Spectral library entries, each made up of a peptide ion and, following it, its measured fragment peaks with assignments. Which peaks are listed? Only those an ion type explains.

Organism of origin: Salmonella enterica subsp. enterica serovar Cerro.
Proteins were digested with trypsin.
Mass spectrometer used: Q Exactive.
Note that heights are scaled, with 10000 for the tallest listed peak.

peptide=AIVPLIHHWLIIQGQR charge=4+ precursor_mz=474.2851
<peaks>
157.134 / 10000 = a2
158.093 / 496 = y1-NH3
159.092 / 3783 = W immonium
175.119 / 3376 = y1
185.128 / 6763 = b2
284.196 / 1211 = b3
286.150 / 332 = y2-NH3
303.177 / 248 = y2
314.147 / 270 = QGQ internal
324.228 / 377 = PLI internal
343.174 / 423 = y3-NH3
360.198 / 6306 = y3
364.236 / 259 = LIH internal
388.208 / 449 = IHH internal
428.255 / 397 = y14(4+)
461.289 / 979 = PLIH internal
470.245 / 907 = y4-H2O
471.231 / 3186 = y4-NH3
488.257 / 9621 = y4
537.648 / 345 = y13(3+)
575.824 / 423 = y9(2+)
590.853 / 418 = b10(2+)
598.345 / 2600 = PLIHH internal
601.341 / 5466 = y5
644.360 / 376 = y10(2+)
700.905 / 393 = y11(2+)
714.427 / 2693 = y6
784.426 / 1489 = PLIHHW internal
805.967 / 322 = y13(2+)
827.507 / 1701 = y7
1013.595 / 1532 = y8
1150.649 / 1187 = y9
</peaks>
Conf.: secure

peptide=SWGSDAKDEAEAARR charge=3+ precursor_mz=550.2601
<peaks>
159.092 / 942 = W immonium
175.119 / 2191 = y1
200.139 / 256 = AK internal
201.087 / 130 = EA internal
237.152 / 141 = y4(2+)
242.077 / 630 = GSD-H2O internal
246.124 / 6279 = a2
260.088 / 241 = GSD internal
274.118 / 2064 = b2
337.190 / 187 = y6(2+)
401.711 / 1194 = y7(2+)
456.267 / 221 = y4-NH3
459.224 / 1035 = y8(2+)
473.293 / 541 = y4
523.272 / 759 = y9(2+)
558.791 / 2810 = y10(2+)
616.309 / 737 = y11(2+)
659.821 / 906 = y12(2+)
673.381 / 456 = y6
679.329 / 776 = y13-H2O(2+)
679.822 / 1592 = y13-NH3(2+)
688.332 / 10000 = y13(2+)
802.420 / 660 = y7
900.422 / 694 = y8-NH3
</peaks>
Conf.: secure